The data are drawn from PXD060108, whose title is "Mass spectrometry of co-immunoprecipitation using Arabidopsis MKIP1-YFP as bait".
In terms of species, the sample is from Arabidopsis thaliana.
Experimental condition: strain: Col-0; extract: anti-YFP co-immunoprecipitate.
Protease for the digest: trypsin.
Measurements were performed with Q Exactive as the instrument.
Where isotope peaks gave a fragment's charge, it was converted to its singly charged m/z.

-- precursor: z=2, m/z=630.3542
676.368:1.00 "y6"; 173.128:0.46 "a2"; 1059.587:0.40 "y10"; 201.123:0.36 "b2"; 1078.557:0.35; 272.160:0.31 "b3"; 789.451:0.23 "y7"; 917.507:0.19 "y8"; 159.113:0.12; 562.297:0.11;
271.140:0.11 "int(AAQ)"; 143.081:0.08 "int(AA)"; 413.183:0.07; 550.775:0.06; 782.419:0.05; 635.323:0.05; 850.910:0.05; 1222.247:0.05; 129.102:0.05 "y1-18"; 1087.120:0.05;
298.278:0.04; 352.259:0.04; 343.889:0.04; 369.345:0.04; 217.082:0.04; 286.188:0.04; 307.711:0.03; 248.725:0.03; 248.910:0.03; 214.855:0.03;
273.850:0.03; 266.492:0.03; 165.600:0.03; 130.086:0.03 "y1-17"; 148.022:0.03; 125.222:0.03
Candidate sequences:
#1 SIAAQIPTTMVK (confidence 0.90)
Elemental formula: C55H98N14O17S; Precursor mass error: -1.3 ppm; Explained intensity: 69%; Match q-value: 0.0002; Measured neutral mass: 1258.694 Da